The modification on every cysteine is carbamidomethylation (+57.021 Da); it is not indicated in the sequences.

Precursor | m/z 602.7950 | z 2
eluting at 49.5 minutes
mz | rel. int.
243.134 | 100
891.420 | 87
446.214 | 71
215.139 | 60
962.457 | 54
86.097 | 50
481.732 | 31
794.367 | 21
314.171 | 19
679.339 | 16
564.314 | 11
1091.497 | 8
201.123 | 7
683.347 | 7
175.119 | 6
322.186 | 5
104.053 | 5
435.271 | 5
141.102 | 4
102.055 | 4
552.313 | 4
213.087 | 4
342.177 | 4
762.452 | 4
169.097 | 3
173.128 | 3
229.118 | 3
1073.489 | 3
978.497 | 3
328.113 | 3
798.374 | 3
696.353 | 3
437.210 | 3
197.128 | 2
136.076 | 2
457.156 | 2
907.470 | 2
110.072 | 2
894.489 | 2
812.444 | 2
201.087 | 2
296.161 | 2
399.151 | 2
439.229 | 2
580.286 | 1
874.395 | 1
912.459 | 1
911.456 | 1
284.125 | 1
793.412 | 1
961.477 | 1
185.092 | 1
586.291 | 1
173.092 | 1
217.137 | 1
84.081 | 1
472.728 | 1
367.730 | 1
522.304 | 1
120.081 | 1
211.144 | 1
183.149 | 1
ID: LEAPDDEIFR (0.99)
PTMs: none
Elemental formula: C53H81N13O19
Explained intensity: 89%
Cleavages seen: 9 of 9
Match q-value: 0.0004
Protein: ATP synthase gamma chain (atpG, P17253)
Location: 198-207
Species: Synechocystis sp.
Neutral mass: 1203.575 Da
Assignments:
243.134: b2
891.420: y7
446.214: y7++
215.139: a2
962.457: y8
86.097: L/I immonium
481.732: y8++
794.367: y6
314.171: b3
679.339: y5
564.314: y4
1091.497: y9
175.119: y1
322.186: y2
435.271: y3
141.102: internal AP-CO
102.055: E immonium
213.087: internal PD
169.097: internal AP
1073.489: y9-H2O
328.113: internal PDD
437.210: y7-H2O++
457.156: internal PDDE
201.087: internal EA
296.161: b3-H2O
399.151: internal APDD
874.395: y7-NH3
284.125: internal APD
185.092: internal PD-CO
173.092: internal EA-CO
472.728: y8-H2O++
120.081: F immonium

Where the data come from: Taxon: Synechocystis sp. PCC 6803 substr. GT-S. Sample conditions: treatment: BS3 chemical cross-linking. The peptides result from digestion with trypsin. The peptides were measured on Q Exactive HF.